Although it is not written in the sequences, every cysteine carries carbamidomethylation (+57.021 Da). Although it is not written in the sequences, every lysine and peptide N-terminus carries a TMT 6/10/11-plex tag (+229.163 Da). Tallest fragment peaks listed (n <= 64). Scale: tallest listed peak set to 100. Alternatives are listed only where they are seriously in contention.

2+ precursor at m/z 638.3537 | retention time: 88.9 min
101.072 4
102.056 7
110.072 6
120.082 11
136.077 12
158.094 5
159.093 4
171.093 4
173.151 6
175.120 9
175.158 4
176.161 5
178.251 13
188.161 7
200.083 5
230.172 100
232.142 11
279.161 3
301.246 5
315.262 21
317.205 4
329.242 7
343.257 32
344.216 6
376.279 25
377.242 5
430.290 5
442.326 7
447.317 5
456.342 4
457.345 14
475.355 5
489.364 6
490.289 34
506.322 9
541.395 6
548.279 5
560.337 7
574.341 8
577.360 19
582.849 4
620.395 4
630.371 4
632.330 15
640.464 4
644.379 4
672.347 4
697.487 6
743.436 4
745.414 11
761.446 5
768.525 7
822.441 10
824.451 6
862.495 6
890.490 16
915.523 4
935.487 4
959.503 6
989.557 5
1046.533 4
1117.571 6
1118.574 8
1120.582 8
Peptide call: SWELLGEGR
Confidence: 80%
Precursor neutral mass: 1274.693 Da
Assignments: y1 +R = 175.120; y2 +G = 232.142; y6 = 644.379; y8 +WE = 959.503; b1 +S = 317.205; b3 +WE = 632.330; b4 +L = 745.414; b6 +LG = 915.523; y1-NH3 = 158.094; immonium E = 102.056; immonium W = 159.093; tag ion = 230.172

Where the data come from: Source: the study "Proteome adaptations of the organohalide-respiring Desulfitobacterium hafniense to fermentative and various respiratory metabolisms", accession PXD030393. This one is from Desulfitobacterium hafniense DCB-2. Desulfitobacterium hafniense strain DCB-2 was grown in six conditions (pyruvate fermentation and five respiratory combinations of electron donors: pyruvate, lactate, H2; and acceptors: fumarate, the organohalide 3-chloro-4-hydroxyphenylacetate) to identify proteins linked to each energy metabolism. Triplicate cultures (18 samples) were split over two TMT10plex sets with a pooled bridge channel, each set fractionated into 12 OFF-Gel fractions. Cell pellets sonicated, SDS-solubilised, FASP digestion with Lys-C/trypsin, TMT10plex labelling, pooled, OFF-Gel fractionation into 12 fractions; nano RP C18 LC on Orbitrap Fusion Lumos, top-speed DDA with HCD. Conditions of this sample: strain: DCB-2; material: cells; extract: OFF-Gel peptide fraction; fraction: 02. For digestion, trypsin was used. How were the spectra acquired? On Orbitrap Fusion Lumos, using HCD.